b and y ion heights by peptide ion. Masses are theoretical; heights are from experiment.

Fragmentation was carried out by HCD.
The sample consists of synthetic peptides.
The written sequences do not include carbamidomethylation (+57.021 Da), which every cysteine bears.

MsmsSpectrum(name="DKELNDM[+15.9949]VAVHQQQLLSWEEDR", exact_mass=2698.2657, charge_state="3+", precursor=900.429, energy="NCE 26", peakList=[(175.119, 33, "y1"), (244.129, 33, "b2"), (373.172, 50, "b3"), (486.256, 33, "b4"), (698.830, 33, "b12^2"), (715.326, 17, "b6"), (762.859, 33, "b13^2"), (784.876, 83, "y12^2"), (821.342, 67, "y6"), (826.888, 17, "b14^2"), (834.410, 17, "y13^2"), (869.929, 17, "y14^2"), (883.431, 50, "b15^2"), (919.463, 33, "y15^2"), (934.427, 50, "y7"), (992.981, 50, "y16^2"), (1047.510, 33, "y8"), (1107.516, 67, "y18^2"), (1164.058, 100, "y19^2"), (1175.569, 33, "y9"), (1228.579, 67, "y20^2"), (1303.628, 33, "y10"), (1431.686, 33, "y11"), (1568.745, 17, "y12")])

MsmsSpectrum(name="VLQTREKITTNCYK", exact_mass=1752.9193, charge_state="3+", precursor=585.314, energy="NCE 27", peakList=[(213.160, 19, "b2"), (484.798, 25, "b8^2"), (685.297, 12, "y5"), (707.361, 19, "y11^2"), (771.391, 100, "y12^2"), (786.345, 38, "y6"), (827.933, 31, "y13^2"), (855.505, 12, "b7"), (899.429, 12, "y7")])

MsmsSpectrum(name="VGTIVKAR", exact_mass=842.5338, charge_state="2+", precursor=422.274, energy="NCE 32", peakList=[(157.097, 15, "b2"), (175.119, 28, "y1"), (237.163, 2, "y4^2"), (246.156, 13, "y2"), (258.145, 15, "b3"), (293.705, 12, "y5^2"), (335.218, 14, "b7^2"), (344.229, 16, "y6^2"), (371.229, 5, "b4"), (372.740, 34, "y7^2"), (374.251, 41, "y3"), (473.319, 100, "y4"), (586.404, 43, "y5"), (687.451, 25, "y6"), (744.473, 62, "y7")])

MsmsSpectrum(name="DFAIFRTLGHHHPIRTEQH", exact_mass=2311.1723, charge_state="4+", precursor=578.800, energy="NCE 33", peakList=[(156.077, 100, "y1"), (263.103, 48, "b2"), (284.135, 2, "y2"), (334.140, 20, "b3"), (385.532, 9, "y9^3"), (431.218, 4, "y10^3"), (440.735, 24, "y7^2"), (509.265, 30, "y8^2"), (573.636, 2, "y14^3"), (577.794, 13, "y9^2"), (579.806, 15, "b10^2"), (622.659, 22, "y15^3"), (646.324, 2, "y10^2"), (648.336, 2, "b11^2"), (660.354, 33, "y16^3"), (674.835, 4, "y11^2"), (677.022, 2, "b17^3"), (684.033, 78, "y17^3"), (719.708, 4, "b18^3"), (733.056, 2, "y18^3"), (783.411, 2, "y6"), (880.464, 43, "y7"), (1017.522, 4, "y8"), (1021.547, 2, "b9")])